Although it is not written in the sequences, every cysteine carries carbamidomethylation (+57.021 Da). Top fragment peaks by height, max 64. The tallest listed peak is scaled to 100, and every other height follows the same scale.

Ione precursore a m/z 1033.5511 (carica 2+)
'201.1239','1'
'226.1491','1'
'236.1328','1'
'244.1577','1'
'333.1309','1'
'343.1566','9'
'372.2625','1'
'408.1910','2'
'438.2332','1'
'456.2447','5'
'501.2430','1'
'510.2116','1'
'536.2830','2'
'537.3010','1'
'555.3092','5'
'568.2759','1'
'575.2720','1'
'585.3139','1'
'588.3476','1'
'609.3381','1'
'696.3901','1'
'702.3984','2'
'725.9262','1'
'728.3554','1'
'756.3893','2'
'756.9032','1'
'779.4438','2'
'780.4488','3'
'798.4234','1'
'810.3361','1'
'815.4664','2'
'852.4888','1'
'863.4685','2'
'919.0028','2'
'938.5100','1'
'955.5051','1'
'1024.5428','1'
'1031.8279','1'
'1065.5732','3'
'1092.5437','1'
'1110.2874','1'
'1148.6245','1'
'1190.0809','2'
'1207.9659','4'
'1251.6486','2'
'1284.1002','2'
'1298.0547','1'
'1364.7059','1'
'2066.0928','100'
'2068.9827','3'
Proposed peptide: NDLIVFLADQSAPYFKPK - 99%
Elemental formula: C98H148N22O27 | Monoisotopic mass: 2065.0884 Da | Intensity explained: 75% | Backbone bonds with an ion: 9 of 17 | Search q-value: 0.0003 | Protein's organism: Mus musculus | Neutral mass: 2065.088 Da
Peak labels: [(372.2625, "y(3) +KPK"), (779.4438, "y(6) +PYF"), (1065.5732, "y(9) +QSA"), (1251.6486, "y(11) +AD"), (1364.7059, "y(12) +L"), (756.3893, "y(13)^2 +F"), (919.0028, "y(16)^2 +LIV"), (343.1566, "b(3) +NDL"), (456.2447, "b(4) +I"), (555.3092, "b(5) +V"), (815.4664, "b(7) +FL"), (438.2332, "b(4)-H2O"), (537.3010, "b(5)-H2O"), (1024.5428, "precursor-H2O^2"), (2066.0928, "precursor"), (408.1910, "int(PYF)"), (536.2830, "int(PYFK)")]

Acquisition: Sample species: Mus musculus. The sample: material: sperm from caudal epididymis; time: 8 weeks old; multiplexed genotypes: Tmem232 knockout and wild type. The digestion used trypsin. Spectra from timsTOF Pro. These are deconvoluted peaks, so an ion of higher charge, the precursor included, can appear at its 1+ m/z.